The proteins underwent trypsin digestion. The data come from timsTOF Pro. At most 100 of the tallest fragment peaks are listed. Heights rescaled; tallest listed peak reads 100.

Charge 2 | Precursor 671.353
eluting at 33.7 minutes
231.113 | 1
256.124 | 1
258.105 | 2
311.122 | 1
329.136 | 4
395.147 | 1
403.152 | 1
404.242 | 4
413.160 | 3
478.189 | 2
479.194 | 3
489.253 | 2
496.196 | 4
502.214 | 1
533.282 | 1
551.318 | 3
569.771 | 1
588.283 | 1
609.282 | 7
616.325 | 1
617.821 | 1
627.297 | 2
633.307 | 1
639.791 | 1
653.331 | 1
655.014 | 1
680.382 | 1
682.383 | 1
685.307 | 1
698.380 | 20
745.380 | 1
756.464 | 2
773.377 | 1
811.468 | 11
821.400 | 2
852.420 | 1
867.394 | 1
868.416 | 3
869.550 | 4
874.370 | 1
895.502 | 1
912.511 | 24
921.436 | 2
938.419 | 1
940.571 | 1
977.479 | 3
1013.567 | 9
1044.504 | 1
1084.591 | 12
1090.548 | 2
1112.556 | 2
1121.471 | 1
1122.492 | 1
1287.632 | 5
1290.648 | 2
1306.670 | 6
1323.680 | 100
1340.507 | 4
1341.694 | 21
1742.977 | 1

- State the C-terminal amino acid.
  Lysine [K].

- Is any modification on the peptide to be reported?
  No, none.

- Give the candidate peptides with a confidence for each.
  QEATTLFFGISK
Estimated confidence: very strong

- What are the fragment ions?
  912.511 is y8, 1341.694 is precursor, 698.380 is y6, 1084.591 is y10, 811.468 is y7, 1013.567 is y9, 404.242 is y4, 413.160 is b4-NH3, 977.479 is b9-H2O, 551.318 is y5, 627.297 is b6-NH3, 921.436 is b8-NH3, 1090.548 is b10-H2O, 258.105 is b2, 895.502 is y8-NH3, 680.382 is y6-H2O, 773.377 is b7-H2O

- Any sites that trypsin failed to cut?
  Count: 0.

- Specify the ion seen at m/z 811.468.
  The ion at m/z 811.468 is y7, corresponding to the last 7 residues (LFFGISK), charge 1+.

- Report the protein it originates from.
  Coatomer subunit gamma (PDIGIT_LOCUS10839, A0A9W4ULW2), residues 56 to 67.

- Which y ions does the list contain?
  y4, y5, y6, y7, y8, y9 and y10.